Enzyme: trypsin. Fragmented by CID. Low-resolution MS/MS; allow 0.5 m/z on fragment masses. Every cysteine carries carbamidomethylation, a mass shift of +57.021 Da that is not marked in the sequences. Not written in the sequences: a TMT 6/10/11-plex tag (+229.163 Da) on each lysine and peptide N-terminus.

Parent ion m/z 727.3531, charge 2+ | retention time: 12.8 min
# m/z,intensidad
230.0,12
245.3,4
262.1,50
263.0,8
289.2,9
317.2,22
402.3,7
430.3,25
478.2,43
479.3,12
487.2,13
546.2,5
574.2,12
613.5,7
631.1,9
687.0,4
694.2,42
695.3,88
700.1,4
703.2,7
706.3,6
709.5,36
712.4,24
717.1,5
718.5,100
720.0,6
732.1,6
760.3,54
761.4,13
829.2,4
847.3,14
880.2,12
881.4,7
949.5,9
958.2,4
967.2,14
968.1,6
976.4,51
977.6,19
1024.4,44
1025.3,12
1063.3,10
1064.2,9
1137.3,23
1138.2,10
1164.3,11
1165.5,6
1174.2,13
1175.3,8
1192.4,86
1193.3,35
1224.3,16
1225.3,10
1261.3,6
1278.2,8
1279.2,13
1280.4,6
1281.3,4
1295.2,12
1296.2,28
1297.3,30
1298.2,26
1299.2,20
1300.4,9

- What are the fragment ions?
  262.1 y2 +SR, 478.2 y4 +SE, 694.2 y6 +SE, 880.2 y8 +GE, 967.2 y9 +S, 1024.4 y10 +G, 1137.3 y11 +L, 317.2 b1 +S, 430.3 b2 +L, 487.2 b3 +G, 574.2 b4 +S, 631.1 b5 +G, 760.3 b6 +E, 847.3 b7 +S, 976.4 b8 +E, 1063.3 b9 +S, 1192.4 b10 +E, 613.5 b5-H2O, 829.2 b7-H2O, 958.2 b8-H2O, 289.2 a1, 402.3 a2, 546.2 a4, 718.5 p-H2O^2, 479.3 y4 isotope, 761.4 b6 isotope, 881.4 y8 isotope, 968.1 y9 isotope, 977.6 b8 isotope, 1025.3 y10 isotope, 1138.2 y11 isotope, 1193.3 b10 isotope

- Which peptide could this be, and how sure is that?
  SLGSGESESESR [firm, 99%]